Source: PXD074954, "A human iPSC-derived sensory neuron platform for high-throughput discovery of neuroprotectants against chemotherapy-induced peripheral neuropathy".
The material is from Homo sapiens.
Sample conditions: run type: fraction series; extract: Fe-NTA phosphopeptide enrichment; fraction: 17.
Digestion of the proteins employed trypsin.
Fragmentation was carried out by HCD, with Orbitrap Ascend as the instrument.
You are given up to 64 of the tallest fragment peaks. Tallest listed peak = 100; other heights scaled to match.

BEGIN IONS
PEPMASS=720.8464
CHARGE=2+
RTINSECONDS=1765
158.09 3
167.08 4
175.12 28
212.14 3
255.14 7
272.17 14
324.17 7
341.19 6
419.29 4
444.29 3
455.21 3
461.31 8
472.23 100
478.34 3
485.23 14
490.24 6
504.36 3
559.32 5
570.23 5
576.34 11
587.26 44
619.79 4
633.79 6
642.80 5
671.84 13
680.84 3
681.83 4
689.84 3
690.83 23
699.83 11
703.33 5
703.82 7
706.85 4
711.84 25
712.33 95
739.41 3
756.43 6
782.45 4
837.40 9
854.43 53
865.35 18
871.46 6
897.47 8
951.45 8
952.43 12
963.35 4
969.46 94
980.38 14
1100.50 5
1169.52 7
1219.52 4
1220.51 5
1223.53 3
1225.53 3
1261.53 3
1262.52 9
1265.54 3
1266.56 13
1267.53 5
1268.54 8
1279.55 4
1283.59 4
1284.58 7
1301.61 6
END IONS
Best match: [TMTpro]-RDYDDMS[Dehydrated]PR
Conf.: 90%
Modified residues: a TMTpro tag on the N-terminus and dehydration on S7; Calculated mass: 1439.6788 Da; Backbone bonds with an ion: 8 of 8; Taxon: Homo sapiens; Order taken from the database: none
Fragment assignments: 158.09 y1-NH3; 167.08 internal S[Dehydrated]P; 175.12 y1; 255.14 y2-NH3; 272.17 y2; 324.17 y3-NH3; 341.19 y3; 455.21 y4-NH3; 461.31 b1; 472.23 y4; 485.23 b5(2+); 559.32 b2-NH3; 570.23 y5-NH3; 576.34 b2; 587.26 y5; 633.79 b8(2+); 711.84 precursor-H2O(2+); 712.33 precursor-NH3(2+); 739.41 b3; 837.40 b4-NH3; 854.43 b4; 865.35 y7; 951.45 b5-H2O; 952.43 b5-NH3; 963.35 y8-NH3; 969.46 b5; 980.38 y8; 1100.50 b6; 1169.52 b7; 1266.56 b8